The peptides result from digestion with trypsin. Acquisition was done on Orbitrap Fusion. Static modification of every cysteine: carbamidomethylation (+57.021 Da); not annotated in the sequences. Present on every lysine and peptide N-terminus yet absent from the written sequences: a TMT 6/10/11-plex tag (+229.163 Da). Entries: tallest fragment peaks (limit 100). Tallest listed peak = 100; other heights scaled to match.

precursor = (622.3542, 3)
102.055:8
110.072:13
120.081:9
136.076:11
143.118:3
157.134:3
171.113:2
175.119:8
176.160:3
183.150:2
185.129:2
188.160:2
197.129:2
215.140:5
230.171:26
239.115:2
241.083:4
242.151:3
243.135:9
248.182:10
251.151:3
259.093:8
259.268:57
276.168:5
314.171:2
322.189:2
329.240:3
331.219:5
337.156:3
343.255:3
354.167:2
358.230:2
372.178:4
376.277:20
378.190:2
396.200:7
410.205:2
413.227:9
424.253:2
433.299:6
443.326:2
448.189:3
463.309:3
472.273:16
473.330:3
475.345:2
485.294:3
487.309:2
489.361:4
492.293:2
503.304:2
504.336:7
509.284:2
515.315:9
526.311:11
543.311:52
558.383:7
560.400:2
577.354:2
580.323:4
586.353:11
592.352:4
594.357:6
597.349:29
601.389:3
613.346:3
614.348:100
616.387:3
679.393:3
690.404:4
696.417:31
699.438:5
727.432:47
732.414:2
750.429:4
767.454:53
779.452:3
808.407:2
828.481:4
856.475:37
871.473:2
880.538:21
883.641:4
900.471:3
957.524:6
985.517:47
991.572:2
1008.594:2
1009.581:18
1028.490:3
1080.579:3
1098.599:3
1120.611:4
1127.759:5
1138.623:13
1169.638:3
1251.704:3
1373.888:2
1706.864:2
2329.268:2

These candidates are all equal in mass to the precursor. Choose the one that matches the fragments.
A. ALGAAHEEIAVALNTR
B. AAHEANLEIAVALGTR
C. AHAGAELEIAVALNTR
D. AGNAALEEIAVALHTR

AGNAALEEIAVALHTR, candidate D. Looking at matched b and y ions, we get 2 for A, 4 for B, 2 for C and 20 for D.

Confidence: secure
Fragment matches: immonium E at 102.055; immonium H at 110.072; int AV-28 at 143.118; int AL-28 at 157.134; int AV at 171.113; y1 at 175.119; int AL at 185.129; int LE-28 at 215.140; cleaved tag at 230.171; int HT at 239.115; int EE-18 at 241.083; int AVA at 242.151; int LE at 243.135; int LH at 251.151; int EE at 259.093; y2 at 276.168; int ALE at 314.171; int ALH at 322.189; int LEE-18 at 354.167; b2 at 358.230; int LEE at 372.178; y3-17 at 396.200; y3 at 413.227; b3 at 472.273; y4-17 at 509.284; a4 at 515.315; y4 at 526.311; b4 at 543.311; y5-17 at 580.323; a5 at 586.353; y5 at 597.349; b5 at 614.348; y6-17 at 679.393; y6 at 696.417; a6 at 699.438; b6 at 727.432; y7-17 at 750.429; y7 at 767.454; a7 at 828.481; b7 at 856.475; y8 at 880.538; a8 at 957.524; b8 at 985.517; y9-18 at 991.572; y9 at 1009.581; b9 at 1098.599; y10-18 at 1120.611; y10 at 1138.623; b10 at 1169.638; y11 at 1251.704